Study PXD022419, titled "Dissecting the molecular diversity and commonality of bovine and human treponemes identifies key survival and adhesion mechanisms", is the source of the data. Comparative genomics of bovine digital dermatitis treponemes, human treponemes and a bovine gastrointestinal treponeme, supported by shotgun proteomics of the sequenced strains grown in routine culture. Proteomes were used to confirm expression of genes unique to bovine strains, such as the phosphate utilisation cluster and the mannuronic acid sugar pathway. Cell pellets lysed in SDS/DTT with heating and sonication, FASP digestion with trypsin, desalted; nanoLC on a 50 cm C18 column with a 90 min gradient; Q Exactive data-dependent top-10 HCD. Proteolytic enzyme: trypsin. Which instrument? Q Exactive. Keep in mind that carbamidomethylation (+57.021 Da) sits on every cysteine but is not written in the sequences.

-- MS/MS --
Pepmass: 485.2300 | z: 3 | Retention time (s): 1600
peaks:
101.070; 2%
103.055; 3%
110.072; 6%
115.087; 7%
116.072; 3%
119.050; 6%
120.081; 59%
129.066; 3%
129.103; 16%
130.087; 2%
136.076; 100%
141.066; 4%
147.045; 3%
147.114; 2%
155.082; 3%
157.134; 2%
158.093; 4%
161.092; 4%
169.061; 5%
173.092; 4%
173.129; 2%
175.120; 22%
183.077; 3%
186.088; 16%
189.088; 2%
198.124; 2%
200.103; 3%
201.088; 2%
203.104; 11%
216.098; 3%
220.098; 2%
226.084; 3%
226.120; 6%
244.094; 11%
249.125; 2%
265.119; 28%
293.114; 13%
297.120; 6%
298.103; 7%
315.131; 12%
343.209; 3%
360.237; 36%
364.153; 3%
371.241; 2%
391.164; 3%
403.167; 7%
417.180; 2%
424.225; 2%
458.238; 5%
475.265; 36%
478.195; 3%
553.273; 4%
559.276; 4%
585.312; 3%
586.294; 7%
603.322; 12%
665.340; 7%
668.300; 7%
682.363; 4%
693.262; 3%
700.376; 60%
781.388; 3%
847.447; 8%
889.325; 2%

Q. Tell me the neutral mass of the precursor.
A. 1452.668 Da, from (m/z − 1.00728) × 3.

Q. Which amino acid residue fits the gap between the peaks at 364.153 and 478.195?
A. Taking the difference yields 114.042, in agreement with asparagine (N), residue mass 114.043.

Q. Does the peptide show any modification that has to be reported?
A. Yes, namely deamidation on N9.

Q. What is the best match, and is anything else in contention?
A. YEANEFPQN(deam)GKR - 98%

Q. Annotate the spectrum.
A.
- imm. Q, 101.070
- imm. F, 120.081
- imm. Y, 136.076
- y_1-NH3, 158.093
- EA-CO internal, 173.092
- y_1, 175.120
- EA-H2O internal, 183.077
- AN internal, 186.088
- PQ-CO internal, 198.124
- EA internal, 201.088
- NE-CO internal, 216.098
- NE-H2O internal, 226.084
- PQ internal, 226.120
- NE internal, 244.094
- a_2, 265.119
- b_2, 293.114
- EAN-H2O internal, 297.120
- EAN internal, 315.131
- y_3-NH3, 343.209
- y_3, 360.237
- b_3, 364.153
- NEF internal, 391.164
- y_7^2+, 424.225
- y_4-NH3, 458.238
- y_4, 475.265
- b_4, 478.195
- y_5-NH3, 586.294
- y_5, 603.322
- y_6, 700.376
- y_7, 847.447

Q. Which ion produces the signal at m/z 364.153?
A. m/z 364.153 is identified as b_3, representing the first 3 residues (YEA), charge 1+.

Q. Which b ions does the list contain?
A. b2, b3 and b4.